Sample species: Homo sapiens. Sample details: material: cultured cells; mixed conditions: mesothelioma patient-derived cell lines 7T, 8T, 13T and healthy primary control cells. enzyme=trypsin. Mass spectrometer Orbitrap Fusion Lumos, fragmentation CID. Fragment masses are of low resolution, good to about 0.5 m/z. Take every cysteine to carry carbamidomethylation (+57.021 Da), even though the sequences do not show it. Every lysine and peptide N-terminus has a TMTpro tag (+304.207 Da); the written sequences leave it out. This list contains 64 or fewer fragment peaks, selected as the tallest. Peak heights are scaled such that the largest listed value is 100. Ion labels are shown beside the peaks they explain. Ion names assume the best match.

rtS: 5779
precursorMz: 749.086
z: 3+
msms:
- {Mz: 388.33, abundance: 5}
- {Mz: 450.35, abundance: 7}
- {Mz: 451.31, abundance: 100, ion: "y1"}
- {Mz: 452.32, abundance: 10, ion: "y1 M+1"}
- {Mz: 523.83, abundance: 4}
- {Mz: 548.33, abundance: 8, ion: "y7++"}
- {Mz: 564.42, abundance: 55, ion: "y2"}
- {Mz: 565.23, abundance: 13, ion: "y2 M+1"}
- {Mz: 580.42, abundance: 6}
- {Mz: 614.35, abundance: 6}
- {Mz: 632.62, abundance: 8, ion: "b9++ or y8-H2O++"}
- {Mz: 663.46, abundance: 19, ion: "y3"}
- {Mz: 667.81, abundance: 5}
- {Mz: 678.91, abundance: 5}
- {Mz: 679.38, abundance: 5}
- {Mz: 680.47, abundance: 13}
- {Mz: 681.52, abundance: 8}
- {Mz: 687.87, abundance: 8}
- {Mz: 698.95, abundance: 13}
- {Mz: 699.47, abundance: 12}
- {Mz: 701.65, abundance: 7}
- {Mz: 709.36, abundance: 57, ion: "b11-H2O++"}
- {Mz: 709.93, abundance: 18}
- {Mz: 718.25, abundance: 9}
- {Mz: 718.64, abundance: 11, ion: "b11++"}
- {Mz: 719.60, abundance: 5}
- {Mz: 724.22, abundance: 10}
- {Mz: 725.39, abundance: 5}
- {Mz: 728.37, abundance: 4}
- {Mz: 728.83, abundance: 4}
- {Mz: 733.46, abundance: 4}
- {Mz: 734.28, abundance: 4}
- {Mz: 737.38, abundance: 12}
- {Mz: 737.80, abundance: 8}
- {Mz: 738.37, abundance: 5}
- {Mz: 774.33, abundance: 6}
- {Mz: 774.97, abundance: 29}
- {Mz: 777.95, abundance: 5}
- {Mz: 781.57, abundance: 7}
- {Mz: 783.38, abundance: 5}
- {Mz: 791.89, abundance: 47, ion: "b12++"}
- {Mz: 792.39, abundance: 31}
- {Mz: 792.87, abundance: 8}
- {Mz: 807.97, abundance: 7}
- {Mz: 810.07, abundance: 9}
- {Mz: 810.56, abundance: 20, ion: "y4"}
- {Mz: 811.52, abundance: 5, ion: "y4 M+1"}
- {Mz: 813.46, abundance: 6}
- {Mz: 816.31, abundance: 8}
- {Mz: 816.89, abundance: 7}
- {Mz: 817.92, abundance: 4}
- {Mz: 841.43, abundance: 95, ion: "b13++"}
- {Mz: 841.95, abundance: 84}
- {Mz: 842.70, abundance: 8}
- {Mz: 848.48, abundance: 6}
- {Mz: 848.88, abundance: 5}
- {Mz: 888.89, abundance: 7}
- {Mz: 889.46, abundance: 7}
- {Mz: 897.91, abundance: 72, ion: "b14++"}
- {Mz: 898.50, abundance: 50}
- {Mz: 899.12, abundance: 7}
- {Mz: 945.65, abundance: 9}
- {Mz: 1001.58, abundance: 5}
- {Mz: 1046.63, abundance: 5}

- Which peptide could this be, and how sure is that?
  GNSEGNTWLTAFVLK [99%]

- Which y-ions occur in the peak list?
  y1, y2, y3, y4 and y7.

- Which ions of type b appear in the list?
  b11, b12, b13 and b14.

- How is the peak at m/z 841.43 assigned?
  The ion b13++ accounts for m/z 841.43: the first 13 residues (GNSEGNTWLTAFV), charge 2+.

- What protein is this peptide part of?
  Alpha-2-macroglobulin (A2M, Q7SIH1, Bos taurus), residues 1070 to 1084.